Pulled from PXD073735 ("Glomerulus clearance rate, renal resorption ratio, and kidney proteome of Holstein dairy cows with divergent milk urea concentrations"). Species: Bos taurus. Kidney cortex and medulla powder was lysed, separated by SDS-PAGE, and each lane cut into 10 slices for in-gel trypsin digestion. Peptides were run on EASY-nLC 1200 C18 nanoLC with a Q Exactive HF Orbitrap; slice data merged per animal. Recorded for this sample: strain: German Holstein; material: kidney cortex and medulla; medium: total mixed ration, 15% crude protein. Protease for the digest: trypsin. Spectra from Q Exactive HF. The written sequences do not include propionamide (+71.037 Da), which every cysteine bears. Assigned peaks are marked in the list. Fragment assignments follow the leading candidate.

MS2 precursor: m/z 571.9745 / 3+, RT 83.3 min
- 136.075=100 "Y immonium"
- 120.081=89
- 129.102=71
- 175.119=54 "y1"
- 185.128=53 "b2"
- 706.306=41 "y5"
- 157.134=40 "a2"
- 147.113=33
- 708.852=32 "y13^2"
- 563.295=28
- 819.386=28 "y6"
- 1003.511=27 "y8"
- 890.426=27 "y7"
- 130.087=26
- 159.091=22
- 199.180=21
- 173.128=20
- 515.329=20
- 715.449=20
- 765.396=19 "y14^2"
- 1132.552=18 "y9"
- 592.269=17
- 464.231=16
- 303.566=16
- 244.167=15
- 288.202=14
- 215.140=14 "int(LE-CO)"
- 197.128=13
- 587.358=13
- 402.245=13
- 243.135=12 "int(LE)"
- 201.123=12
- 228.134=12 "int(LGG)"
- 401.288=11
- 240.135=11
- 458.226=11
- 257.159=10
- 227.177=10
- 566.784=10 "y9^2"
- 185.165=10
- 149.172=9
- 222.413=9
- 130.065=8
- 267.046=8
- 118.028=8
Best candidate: LALGGGLELALGCHYR [near certain, 99%]
Modifications: only the fixed ones
Formula: C76H124N22O21S
Matched intensity: 45%
Bonds covered: 8 of 15
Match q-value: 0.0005
Protein match: Peroxisomal bifunctional enzyme (EHHADH, A0AAA9SND8)
Position in protein: 97-112
Protein's organism: Bos taurus
Order not shown by the fragments: L1-A2, G4-L7, G12-Y15